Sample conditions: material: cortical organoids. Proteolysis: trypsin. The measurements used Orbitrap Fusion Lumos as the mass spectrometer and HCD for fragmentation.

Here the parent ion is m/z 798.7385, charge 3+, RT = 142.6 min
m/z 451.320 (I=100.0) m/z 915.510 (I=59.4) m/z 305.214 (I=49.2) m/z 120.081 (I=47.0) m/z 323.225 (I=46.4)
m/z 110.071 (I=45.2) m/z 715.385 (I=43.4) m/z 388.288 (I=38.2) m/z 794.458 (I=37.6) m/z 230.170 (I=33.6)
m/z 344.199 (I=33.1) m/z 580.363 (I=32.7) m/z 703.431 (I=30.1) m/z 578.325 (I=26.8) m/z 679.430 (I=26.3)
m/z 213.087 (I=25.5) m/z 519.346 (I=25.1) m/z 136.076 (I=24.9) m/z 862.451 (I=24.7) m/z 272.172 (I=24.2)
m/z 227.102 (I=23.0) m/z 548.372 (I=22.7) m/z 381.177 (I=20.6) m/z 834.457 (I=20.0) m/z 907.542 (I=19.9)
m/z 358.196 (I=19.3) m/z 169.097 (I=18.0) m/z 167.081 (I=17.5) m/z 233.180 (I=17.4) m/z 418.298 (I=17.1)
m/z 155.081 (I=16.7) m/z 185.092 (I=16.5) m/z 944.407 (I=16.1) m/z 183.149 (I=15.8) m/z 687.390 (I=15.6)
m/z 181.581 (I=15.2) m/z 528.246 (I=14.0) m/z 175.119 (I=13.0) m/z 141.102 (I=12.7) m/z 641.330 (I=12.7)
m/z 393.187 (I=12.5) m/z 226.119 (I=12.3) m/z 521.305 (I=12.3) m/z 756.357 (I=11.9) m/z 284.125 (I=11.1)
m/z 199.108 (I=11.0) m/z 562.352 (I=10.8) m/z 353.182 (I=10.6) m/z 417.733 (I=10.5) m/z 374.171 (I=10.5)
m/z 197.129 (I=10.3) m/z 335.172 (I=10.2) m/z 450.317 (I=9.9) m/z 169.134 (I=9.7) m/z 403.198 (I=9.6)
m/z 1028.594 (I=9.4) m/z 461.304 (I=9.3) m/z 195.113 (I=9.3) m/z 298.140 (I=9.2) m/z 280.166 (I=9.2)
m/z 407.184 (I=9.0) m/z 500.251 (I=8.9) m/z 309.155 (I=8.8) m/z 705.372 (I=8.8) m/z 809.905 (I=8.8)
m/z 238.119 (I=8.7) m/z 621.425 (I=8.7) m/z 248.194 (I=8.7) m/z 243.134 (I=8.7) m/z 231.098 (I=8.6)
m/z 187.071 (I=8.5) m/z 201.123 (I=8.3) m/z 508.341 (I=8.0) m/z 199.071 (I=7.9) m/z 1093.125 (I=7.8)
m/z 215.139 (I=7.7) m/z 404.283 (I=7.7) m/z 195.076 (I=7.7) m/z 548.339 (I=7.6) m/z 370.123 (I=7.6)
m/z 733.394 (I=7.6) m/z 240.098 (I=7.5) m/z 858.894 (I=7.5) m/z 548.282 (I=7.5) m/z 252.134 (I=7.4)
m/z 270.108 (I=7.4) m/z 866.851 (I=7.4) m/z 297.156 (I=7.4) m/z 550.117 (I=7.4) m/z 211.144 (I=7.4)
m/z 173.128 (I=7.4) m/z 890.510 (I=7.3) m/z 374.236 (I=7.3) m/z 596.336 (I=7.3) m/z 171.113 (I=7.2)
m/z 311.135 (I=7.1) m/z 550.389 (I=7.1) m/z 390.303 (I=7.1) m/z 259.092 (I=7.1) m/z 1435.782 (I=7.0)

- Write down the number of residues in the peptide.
  Residues: 15.

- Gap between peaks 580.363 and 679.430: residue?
  A residue mass of 99.068, that of valine (V), matches the observed gap of 99.067.

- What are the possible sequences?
  #1 [TMTpro]-S[Phospho]FGHFPGPEFLDVEK[TMTpro] 99%

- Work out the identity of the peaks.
  y1 +K[TMTpro] 451.320
y2 +E 580.363
y3 +V 679.430
y4 +D 794.458
y5 +L 907.542
b4²⁺ 407.184
y2-H2O 562.352
y5-NH3 890.510
b2-H3PO4 521.305
b3-H3PO4 578.325
b4-H3PO4 715.385
b4-H3PO4²⁺ 358.196
b5-H3PO4 862.451
internal PGP 252.134
internal GPE 284.125
internal PEF 374.171
internal PGPE 381.177
internal PGPEF 528.246
internal PGPEFL 641.330
imm H 110.071
imm F 120.081
tag ion 305.214